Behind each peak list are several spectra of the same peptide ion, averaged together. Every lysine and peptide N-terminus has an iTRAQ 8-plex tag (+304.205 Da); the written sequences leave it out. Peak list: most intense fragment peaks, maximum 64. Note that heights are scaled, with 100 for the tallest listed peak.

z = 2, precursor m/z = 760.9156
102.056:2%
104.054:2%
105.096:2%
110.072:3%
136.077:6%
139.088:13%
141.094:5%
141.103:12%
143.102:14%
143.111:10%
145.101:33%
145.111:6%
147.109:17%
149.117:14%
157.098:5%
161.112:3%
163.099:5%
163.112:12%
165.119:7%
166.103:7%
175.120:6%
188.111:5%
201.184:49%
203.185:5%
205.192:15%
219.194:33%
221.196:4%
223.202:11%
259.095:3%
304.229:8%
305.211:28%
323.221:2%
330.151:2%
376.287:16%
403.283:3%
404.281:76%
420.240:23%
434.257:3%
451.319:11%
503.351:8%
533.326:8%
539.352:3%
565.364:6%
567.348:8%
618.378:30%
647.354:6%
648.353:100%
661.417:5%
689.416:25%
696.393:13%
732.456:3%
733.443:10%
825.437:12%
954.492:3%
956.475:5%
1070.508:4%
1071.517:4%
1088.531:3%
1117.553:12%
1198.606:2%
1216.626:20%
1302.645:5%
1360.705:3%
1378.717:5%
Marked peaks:
451.32  y1 +K
565.36  y2 +N
954.49  y5 +EEM
1117.55  y6 +Y
404.28  b1 +V
567.35  b2 +Y
696.39  b3 +E
825.44  b4 +E
956.48  b5 +M
1070.51  b6 +N
376.29  a1
539.35  a2
102.06  imm(E)
104.05  imm(M)
136.08  imm(Y)
305.21  cleaved tag
1071.52  b6 isotope
Rank 1: VYEEMNK (confidence 99%)
Bond coverage: 6 of 6
Source protein: Glyoxylate carboligase (gcl, P0AEP7)
Protein positions: 375-381
Protein's organism: Escherichia coli

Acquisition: This one is from Escherichia coli. Fragmentation: HCD.